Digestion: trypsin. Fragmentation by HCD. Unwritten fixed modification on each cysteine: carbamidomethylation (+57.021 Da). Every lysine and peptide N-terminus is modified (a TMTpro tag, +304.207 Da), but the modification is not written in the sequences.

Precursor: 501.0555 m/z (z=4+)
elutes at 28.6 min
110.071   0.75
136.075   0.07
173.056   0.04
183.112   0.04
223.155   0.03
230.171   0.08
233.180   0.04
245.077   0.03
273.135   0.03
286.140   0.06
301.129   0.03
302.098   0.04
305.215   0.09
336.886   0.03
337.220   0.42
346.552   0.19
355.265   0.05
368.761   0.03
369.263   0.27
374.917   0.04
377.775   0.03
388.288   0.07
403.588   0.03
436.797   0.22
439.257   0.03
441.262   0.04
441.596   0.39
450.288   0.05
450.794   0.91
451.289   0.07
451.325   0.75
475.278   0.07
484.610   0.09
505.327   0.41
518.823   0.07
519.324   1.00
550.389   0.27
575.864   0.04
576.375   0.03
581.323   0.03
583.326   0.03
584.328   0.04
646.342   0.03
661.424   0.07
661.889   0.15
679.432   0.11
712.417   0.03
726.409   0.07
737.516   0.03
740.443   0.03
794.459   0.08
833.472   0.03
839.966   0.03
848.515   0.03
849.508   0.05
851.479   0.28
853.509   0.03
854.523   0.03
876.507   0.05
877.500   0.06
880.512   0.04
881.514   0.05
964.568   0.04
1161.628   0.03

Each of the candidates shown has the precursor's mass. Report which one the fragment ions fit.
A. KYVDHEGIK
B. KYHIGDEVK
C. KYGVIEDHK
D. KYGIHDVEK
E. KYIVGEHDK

KYHIGDEVK, labeled B.

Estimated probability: 99%
Annotation: 110.071 (Imm-H); 136.075 (Imm-Y); 173.056 (int GD); 245.077 (int DE); 273.135 (int YH-28); 286.140 (int IGD); 301.129 (int YH); 302.098 (int GDE); 305.215 (cleaved tag); 346.552 (b3^3); 369.263 (b1^2); 441.596 (b6^3); 450.794 (b2^2); 451.325 (y1); 484.610 (b7^3); 519.324 (b3^2); 550.389 (y2); 575.864 (b4^2); 661.424 (y3-18); 661.889 (b6^2); 679.432 (y3); 726.409 (b7^2); 737.516 (b1); 794.459 (y4); 833.472 (y5-18); 851.479 (y5); 964.568 (y6)